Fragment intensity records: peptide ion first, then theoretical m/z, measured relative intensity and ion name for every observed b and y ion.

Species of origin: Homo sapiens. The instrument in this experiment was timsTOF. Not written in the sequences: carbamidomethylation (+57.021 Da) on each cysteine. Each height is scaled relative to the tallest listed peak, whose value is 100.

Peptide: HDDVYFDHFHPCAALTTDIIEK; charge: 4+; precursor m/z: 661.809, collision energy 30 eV
276.155 22 y2
359.703 31 y6^2+
368.120 32 b3
389.164 32 b6^2+
389.239 26 y3
467.188 56 b4
502.324 16 y4
515.207 91 b8^2+
588.741 17 b9^2+
617.350 26 y5
617.821 51 y11^2+
630.252 37 b5
657.270 100 b10^2+
666.347 75 y12^2+
705.797 44 b11^2+
718.398 38 y6
734.877 42 y13^2+
777.320 17 b6
785.812 25 b12^2+
808.411 61 y14^2+
819.446 95 y7
821.331 100 b13^2+
856.849 71 b14^2+
892.347 29 b7
913.391 42 b15^2+
932.530 35 y8
934.454 44 y16^2+
1003.567 38 y9
1007.988 14 y17^2+
1071.952 30 b18^2+
1074.604 20 y10
1128.494 28 b19^2+
1176.474 37 b9
1331.688 22 y12

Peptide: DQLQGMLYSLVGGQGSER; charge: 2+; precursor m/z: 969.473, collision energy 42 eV
244.093 90 b2
357.177 94 b3
448.215 80 y4
485.235 47 b4
542.257 71 b5
576.274 66 y5
633.295 93 y6
673.297 74 b6
690.317 100 y7
786.381 42 b7
789.385 93 y8
902.469 45 y9
949.445 48 b8
989.501 31 y10
1036.477 46 b9
1149.561 45 b10
1152.564 40 y11
1248.629 45 b11
1265.648 45 y12
1305.651 60 b12
1396.689 90 y13
1453.710 49 y14
1490.731 60 b14

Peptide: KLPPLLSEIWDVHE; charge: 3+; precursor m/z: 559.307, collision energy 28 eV
399.693 100 y6^2+
499.215 68 y4
549.376 92 b5
662.460 45 b6
685.294 99 y5
749.492 83 b7
798.378 68 y6
878.535 43 b8
927.421 46 y7

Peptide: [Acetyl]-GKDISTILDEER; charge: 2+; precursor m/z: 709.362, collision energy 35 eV
228.134 73 b2
343.161 30 b3
433.204 29 y3
456.245 32 b4
543.277 97 b5
548.231 68 y4
661.315 45 y5
757.409 85 b7
774.399 33 y6
875.447 58 y7
962.479 100 y8
985.520 52 b9
1075.563 53 y9
1190.590 62 y10
1243.605 42 b11

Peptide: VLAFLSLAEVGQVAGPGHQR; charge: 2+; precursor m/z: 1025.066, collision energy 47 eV
594.311 53 y5
651.332 66 y6
815.503 65 b8
944.545 100 b9
1234.629 61 y12
1305.666 65 y13
1398.799 43 b14